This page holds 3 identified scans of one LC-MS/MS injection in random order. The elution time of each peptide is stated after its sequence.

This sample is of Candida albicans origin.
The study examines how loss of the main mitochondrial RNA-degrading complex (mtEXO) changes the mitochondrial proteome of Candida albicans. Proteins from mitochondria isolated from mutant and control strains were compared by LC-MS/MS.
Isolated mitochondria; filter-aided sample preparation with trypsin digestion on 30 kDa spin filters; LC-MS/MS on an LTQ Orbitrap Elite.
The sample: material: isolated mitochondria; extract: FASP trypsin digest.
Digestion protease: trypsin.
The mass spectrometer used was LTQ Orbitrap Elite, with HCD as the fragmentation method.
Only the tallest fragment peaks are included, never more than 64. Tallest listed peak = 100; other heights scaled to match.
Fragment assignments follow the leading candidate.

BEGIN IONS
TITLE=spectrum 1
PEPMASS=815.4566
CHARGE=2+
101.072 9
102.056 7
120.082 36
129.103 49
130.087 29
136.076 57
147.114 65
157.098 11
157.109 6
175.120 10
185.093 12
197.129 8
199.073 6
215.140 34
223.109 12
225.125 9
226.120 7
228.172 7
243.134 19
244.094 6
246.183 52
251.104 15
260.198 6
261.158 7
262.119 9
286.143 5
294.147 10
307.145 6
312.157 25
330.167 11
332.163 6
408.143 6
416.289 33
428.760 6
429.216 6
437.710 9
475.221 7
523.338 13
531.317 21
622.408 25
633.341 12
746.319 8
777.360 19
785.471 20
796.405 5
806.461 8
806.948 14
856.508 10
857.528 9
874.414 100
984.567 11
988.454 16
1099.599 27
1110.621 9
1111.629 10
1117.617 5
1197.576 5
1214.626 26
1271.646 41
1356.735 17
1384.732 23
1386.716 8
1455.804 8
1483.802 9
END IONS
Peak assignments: 101.072 -> immonium Q; 129.103 -> y(1)-H2O; 130.087 -> y(1)-NH3; 136.076 -> immonium Y; 147.114 -> y(1); 228.172 -> y(2)-H2O; 244.094 -> internal QD; 246.183 -> y(2); 286.143 -> internal N(+0.98)GI; 416.289 -> y(4); 428.760 -> b(8)^2+; 523.338 -> b(5); 531.317 -> y(5); 622.408 -> b(6); 785.471 -> b(7); 806.948 -> precursor-NH3^2+; 856.508 -> b(8); 984.567 -> b(9); 1099.599 -> b(10); 1214.626 -> b(11); 1271.646 -> b(12); 1356.735 -> a(13); 1384.732 -> b(13); 1455.804 -> y(14)-H2O; 1483.802 -> b(14)
Suggested sequence: RGPLVVYAQDN(+0.98)GIVK
Estimated probability: 0.99
Eluted at 70.0 min

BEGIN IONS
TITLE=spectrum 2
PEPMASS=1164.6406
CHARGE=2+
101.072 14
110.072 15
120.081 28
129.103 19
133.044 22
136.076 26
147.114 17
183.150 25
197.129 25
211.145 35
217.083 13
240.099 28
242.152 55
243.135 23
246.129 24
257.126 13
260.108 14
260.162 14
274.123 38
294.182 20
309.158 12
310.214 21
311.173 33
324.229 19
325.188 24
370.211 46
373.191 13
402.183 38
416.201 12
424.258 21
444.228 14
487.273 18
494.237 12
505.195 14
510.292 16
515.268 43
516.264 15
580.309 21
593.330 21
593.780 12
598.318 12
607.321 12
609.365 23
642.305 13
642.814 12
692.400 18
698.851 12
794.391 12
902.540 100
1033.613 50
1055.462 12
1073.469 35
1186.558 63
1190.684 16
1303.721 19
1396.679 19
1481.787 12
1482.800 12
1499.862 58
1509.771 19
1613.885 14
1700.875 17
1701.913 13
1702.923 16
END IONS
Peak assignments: 120.081 -> immonium F; 129.103 -> y(1)-H2O; 133.044 -> immonium C(cam); 147.114 -> y(1); 242.152 -> b(3); 294.182 -> y(2); 310.214 -> internal VPI; 311.173 -> internal NPV; 373.191 -> internal VC(+57.02)I; 402.183 -> b(4); 444.228 -> internal AVC(+57.02)I; 487.273 -> a(5); 510.292 -> internal PIVAE; 515.268 -> b(5); 593.330 -> y(5); 598.318 -> internal PVNSTV; 609.365 -> internal PIVAEV; 692.400 -> y(6); 902.540 -> y(8); 1303.721 -> y(12); 1499.862 -> y(14); 1613.885 -> y(15)
Suggested sequence: AAVC(+57.02)IISNPVNSTVPIVAEVFK
Estimated probability: 0.99
Eluted at 157.7 min

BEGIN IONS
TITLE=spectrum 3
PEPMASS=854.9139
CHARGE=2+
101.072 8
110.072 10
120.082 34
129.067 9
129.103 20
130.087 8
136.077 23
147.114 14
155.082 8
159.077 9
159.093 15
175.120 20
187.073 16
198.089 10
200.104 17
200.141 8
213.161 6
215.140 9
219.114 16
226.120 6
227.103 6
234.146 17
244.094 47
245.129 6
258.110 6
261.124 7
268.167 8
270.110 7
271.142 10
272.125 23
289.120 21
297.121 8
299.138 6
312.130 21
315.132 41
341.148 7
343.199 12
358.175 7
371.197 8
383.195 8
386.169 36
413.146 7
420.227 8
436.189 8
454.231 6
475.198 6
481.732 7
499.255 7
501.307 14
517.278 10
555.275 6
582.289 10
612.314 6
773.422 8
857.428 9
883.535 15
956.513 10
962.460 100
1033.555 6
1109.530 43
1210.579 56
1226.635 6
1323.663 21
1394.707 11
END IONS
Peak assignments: 101.072 -> immonium Q; 120.082 -> immonium F; 129.067 -> internal AG; 159.077 -> a(2); 175.120 -> y(1); 187.073 -> b(2); 200.104 -> internal AGA; 215.140 -> internal LT; 244.094 -> b(3); 245.129 -> internal FP; 271.142 -> internal AGAA; 297.121 -> b(4)-H2O; 315.132 -> b(4); 358.175 -> a(5); 386.169 -> b(5); 481.732 -> y(8)^2+; 499.255 -> b(6); 582.289 -> b(7)-H2O; 962.460 -> y(8); 1109.530 -> y(9); 1210.579 -> y(10); 1323.663 -> y(11); 1394.707 -> y(12)
Suggested sequence: DAGAALTFPMQC(+57.02)SALR
Estimated probability: 0.99
Eluted at 109.5 min